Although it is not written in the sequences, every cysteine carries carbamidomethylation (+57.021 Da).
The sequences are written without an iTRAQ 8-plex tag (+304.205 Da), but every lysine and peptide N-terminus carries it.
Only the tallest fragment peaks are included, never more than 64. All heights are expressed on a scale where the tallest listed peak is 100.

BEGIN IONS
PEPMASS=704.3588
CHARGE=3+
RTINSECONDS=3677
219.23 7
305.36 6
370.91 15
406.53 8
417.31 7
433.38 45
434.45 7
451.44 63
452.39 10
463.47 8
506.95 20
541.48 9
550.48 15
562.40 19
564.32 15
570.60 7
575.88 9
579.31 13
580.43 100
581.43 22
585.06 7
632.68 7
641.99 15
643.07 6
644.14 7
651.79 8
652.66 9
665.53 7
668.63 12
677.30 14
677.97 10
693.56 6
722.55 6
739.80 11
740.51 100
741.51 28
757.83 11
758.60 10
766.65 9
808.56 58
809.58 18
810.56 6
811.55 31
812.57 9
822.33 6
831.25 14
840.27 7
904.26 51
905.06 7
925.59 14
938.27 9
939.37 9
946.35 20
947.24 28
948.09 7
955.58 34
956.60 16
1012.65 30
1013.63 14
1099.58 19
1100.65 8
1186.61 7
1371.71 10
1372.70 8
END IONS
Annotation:
451.44	y(1)
740.51	y(3)
370.91	y(3)^2
811.55	y(4)
406.53	y(4)^2
925.59	y(5)
463.47	y(5)^2
652.66	y(9)^2
840.27	y(12)^2
433.38	b(1)
693.56	b(3)
808.56	b(4)
955.58	b(5)
1186.61	b(8)
1371.71	b(10)
722.55	y(3)-H2O
585.06	b(8)-H2O^2
641.99	b(9)-H2O^2
665.53	a(3)
506.95	y(6)^2 or b(6)^2
541.48	b(7)-H2O^2 or y(7)-H2O^2
550.48	y(7)^2 or b(7)^2
562.40	b(2)-H2O or y(2)-H2O
580.43	y(2) or b(2)
766.65	y(11)^2 or b(11)^2
831.25	b(12)^2 or y(12)-H2O^2
1012.65	y(6) or b(6)
1099.58	y(7) or b(7)
452.39	y(1)+i
741.51	y(3)+i
809.58	b(4)+i
812.57	y(4)+i
956.60	b(5)+i
1372.70	b(10)+i
Plausible peptides:
#1 QFLDFGSSNACEK (99%)
Formula: C78[13C]14H143N23[15N]2O29S; Theoretical neutral mass: 2110.0615 Da; Precursor error: -3.3 ppm; Bonds covered: 8 of 12; Measured neutral mass: 2110.055 Da

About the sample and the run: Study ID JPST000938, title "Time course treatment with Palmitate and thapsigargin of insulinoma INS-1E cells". Taxonomy: Rattus rattus. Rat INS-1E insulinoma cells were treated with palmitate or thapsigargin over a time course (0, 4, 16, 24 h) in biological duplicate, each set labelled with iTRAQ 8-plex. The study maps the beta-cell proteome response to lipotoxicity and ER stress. Experimental condition: material: INS-1E insulinoma cells; strain: INS-1E. Cleavage enzyme: trypsin. Spectra were acquired by CID fragmentation; the instrument was LTQ Orbitrap Velos. Fragment m/z values are accurate only to about 0.5.